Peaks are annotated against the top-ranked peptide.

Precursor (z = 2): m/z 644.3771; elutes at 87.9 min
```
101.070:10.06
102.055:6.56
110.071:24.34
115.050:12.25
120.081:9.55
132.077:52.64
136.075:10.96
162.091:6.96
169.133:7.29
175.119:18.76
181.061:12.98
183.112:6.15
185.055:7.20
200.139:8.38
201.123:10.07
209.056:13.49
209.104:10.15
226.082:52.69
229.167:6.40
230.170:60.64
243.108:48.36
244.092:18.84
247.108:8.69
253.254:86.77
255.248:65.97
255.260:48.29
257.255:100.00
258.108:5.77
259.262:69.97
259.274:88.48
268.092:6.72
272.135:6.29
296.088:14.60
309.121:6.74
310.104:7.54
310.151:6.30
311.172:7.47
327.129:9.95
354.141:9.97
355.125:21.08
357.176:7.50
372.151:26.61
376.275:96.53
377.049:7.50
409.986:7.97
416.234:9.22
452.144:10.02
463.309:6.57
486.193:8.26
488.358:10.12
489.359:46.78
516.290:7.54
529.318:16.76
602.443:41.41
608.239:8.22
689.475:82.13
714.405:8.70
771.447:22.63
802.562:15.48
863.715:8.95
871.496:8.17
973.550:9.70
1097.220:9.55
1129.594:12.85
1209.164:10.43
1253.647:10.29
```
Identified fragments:
m/z 376.275: y1
m/z 489.359: y2
m/z 602.443: y3
m/z 689.475: y4
m/z 802.562: y5
m/z 243.108: b2
m/z 372.151: b3
m/z 486.193: b4
m/z 226.082: b2-NH3
m/z 354.141: b3-H2O
m/z 355.125: b3-NH3
m/z 357.176: internal ENI
m/z 101.070: immonium Q
m/z 102.055: immonium E
m/z 230.170: cleaved tag
Best hit: NQENISLIK[+229.1629] (high, 99%)
Mods: a TMT 6/10/11-plex tag on K9
Calculated monoisotopic mass: 1286.7397 Da
Precursor error: -0.0 ppm
Intensity explained: 36%
Protein: Nebulin (MGAL_10B004626, A0A8B6GWS1)
Observed mass: 1286.740 Da

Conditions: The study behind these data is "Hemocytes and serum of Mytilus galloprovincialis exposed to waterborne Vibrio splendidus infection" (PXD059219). Organism(s): Mytilus galloprovincialis. Sample conditions: run type: fraction series; material: hemocytes; tmt mix: 5 control and 5 Vibrio splendidus infected pools; fraction: high pH fraction 3. Peptides were produced with trypsin as the protease. MS/MS acquired on LTQ Orbitrap Elite.